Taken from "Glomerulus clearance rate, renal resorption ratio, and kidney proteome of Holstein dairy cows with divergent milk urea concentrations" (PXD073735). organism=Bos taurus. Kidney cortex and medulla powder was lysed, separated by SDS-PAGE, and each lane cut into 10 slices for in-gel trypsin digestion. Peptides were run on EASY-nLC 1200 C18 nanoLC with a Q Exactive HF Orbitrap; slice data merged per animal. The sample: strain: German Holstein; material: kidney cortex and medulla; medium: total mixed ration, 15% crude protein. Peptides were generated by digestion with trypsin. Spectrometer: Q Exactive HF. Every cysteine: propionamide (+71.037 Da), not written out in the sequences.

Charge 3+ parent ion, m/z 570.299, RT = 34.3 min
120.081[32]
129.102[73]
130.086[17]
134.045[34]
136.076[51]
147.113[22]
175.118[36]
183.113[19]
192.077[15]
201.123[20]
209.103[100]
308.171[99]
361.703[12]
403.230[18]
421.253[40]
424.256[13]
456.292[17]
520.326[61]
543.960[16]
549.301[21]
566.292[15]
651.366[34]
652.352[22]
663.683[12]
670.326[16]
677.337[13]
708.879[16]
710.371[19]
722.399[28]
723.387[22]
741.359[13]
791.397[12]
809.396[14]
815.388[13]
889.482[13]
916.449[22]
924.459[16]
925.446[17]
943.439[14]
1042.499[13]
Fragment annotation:
y1: 134.045
int. SI-H2O: 183.113
int. SI: 201.123
b2: 209.103
b3: 308.171
b7²⁺: 361.703
b4: 421.253
b5: 520.326
b6: 651.366
b7: 722.399
y7: 815.388
y8: 916.449
Possible sequences:
* AHVIVMAATNRPNSID | 0.99
PTMs: none
Molecular formula: C72H121N23O23S
Theoretical neutral mass: 1707.8726 Da
Bonds covered: 9 of 15
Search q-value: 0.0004
Protein's organism: Bos taurus
Precursor neutral mass: 1707.875 Da
Cleavage: one end was not made by the enzyme
Residues whose order the peaks leave open: A1-H2, N10-I15